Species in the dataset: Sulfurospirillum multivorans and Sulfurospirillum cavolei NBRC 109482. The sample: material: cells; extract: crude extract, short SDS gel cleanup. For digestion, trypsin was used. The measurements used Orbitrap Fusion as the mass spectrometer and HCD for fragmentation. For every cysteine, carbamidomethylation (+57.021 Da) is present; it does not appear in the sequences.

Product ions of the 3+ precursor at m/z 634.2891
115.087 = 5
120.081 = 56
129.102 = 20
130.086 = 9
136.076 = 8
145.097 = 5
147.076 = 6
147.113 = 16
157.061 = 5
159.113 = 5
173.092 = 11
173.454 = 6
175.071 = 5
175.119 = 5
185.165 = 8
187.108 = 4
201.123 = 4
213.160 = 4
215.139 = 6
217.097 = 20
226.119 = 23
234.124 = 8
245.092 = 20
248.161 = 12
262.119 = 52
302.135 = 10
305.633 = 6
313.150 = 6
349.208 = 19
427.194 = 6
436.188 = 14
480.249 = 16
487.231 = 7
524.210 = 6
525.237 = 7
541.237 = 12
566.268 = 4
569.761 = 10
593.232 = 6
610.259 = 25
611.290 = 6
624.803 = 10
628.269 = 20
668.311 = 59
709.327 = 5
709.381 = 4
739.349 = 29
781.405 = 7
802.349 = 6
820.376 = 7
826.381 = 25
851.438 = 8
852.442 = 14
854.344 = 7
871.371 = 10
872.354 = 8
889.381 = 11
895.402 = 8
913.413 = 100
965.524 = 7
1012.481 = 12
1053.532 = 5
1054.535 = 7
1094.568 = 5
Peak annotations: 147.113 y1; 248.161 y2; 349.208 y3; 480.249 y4; 611.290 y5; 668.311 y6; 739.349 y7; 826.381 y8; 913.413 y9; 1012.481 y10; 820.376 y16(2+); 262.119 b2; 487.231 b4; 802.349 b7; 889.381 b8; 129.102 y1-18; 130.086 y1-17; 895.402 y9-18; 245.092 b2-17; 871.371 b8-18; 872.354 b8-17; 234.124 a2; 147.076 internal SS-28; 157.061 internal SS-18; 159.113 internal SV-28; 175.071 internal SS; 187.108 internal SV; 226.119 internal PQ; 313.150 internal PQS; 427.194 internal NPQS; 541.237 internal PQSNN; 628.269 internal PQSNNS; 120.081 immonium F
Rank 1: FNPQSNNSVSSAGMMTTK 99%
Modified residues: none; Chemical formula: C77H125N23O29S2; Monoisotopic mass: 1899.8455 Da; Bond coverage: 13 of 17; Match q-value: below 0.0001; From protein: 3-amino-5-hydroxybenzoic acid synthase family protein (SMUL_1930, A0AA86E021); Protein positions: 180-197; Precursor neutral mass: 1899.845 Da; Order not fixed by the main ion series: F1-N2, P3-Q4, S5-N7